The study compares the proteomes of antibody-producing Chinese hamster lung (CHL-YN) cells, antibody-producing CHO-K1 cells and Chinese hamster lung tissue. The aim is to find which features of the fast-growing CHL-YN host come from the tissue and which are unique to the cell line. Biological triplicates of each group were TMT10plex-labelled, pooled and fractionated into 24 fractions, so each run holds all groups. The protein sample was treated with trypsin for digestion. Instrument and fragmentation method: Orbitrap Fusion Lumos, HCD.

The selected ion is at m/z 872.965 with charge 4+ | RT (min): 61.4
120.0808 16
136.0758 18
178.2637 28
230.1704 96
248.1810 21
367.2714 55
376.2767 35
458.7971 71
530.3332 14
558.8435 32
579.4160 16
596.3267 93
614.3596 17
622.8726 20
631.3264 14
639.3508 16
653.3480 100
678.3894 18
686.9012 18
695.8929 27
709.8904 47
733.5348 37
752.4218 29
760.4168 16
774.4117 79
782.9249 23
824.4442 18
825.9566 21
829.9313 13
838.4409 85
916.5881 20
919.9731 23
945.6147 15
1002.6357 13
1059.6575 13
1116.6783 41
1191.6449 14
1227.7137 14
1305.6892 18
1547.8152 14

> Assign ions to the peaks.
imm F at 120.0808; imm Y at 136.0758; cleaved tag at 230.1704; y2²⁺ at 367.2714; y1 at 376.2767; b4²⁺ at 458.7971; y6²⁺ at 530.3332; y7²⁺ at 558.8435; b6²⁺ at 596.3267; y8-NH3²⁺ at 614.3596; y8²⁺ at 622.8726; b7²⁺ at 653.3480; y9-NH3²⁺ at 678.3894; y9²⁺ at 686.9012; b8²⁺ at 709.8904; y2 at 733.5348; y10²⁺ at 752.4218; b9²⁺ at 774.4117; y11²⁺ at 825.9566; b10-NH3²⁺ at 829.9313; b10²⁺ at 838.4409; b4 at 916.5881; b11²⁺ at 919.9731; y4 at 945.6147; y5 at 1002.6357; y6 at 1059.6575; y7 at 1116.6783; b6 at 1191.6449; y8-NH3 at 1227.7137; b7 at 1305.6892; b9 at 1547.8152

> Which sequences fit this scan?
[TMT6plex]-TK[TMT6plex]IDC[Carbamidomethyl]DNLEQYFMQQGGGPDK[TMT6plex]K[TMT6plex]
ID confidence: firm, 99%

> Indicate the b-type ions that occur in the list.
b4, b6, b7, b8, b9, b10 and b11.

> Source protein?
ATP-dependent RNA helicase (Ddx1, A0A8C2M6G7), residues 515 to 536.